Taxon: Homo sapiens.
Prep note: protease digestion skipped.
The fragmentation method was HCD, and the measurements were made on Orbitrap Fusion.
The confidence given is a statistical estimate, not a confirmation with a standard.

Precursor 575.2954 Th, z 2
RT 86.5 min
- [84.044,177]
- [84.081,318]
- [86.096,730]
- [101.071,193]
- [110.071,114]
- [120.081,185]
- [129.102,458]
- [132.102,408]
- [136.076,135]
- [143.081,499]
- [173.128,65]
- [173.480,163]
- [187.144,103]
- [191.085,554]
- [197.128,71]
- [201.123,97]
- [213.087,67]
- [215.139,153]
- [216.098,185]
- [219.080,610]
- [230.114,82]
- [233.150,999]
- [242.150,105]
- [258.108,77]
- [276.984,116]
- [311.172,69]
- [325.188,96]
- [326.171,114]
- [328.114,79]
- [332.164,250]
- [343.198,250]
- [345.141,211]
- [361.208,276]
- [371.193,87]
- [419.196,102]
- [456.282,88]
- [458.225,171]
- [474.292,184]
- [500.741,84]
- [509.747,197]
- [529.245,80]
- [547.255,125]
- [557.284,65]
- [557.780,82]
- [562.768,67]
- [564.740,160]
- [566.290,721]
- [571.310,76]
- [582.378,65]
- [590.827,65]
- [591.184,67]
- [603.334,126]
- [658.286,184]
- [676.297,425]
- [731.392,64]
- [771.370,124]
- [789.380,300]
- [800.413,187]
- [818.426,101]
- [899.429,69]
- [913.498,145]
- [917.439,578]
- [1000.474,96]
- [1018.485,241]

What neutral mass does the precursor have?
It comes to 1148.576 Da, via (m/z − 1.00728) × 2.

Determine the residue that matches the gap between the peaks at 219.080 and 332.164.
The spacing comes out at 113.084. That corresponds to leucine or isoleucine (L/I), residue mass 113.084.

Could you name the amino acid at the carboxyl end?
L/I (leucine or isoleucine).

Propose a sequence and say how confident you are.
SMLSQEIQTL (99%)

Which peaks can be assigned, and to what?
y2 at 233.150, immonium L/I at 86.096, precursor-H2O 2+ at 566.290, b2 at 219.080, b8 at 917.439, a2 at 191.085, b6 at 676.297, y1 at 132.102, b7 at 789.380, y3 at 361.208, y3-H2O at 343.198, b3 at 332.164, b9 at 1018.485, SQE internal at 345.141, immonium Q at 101.071, y7-H2O at 800.413, SQ internal at 216.098, b6-H2O at 658.286, y4 at 474.292, immonium E-H2O at 84.044, LSQE internal at 458.225, y2-H2O at 215.139, y8-H2O at 913.498, y5 at 603.334, b5 at 547.255, b7-H2O at 771.370, IQ internal at 242.150, b4 at 419.196, y7 at 818.426, LS internal at 201.123, b9-H2O at 1000.474, y4-H2O at 456.282, QEI internal at 371.193, QT internal at 230.114, b5-H2O at 529.245, QE internal at 258.108, b8-H2O at 899.429, LS-CO internal at 173.128, y6 at 731.392

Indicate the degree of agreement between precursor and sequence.
Against the calculated m/z of 575.2946, the error is +1.3 ppm.

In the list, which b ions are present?
b2, b3, b4, b5, b6, b7, b8 and b9.

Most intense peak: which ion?
m/z 233.150 = y2; the last 2 residues (TL), charge 1+.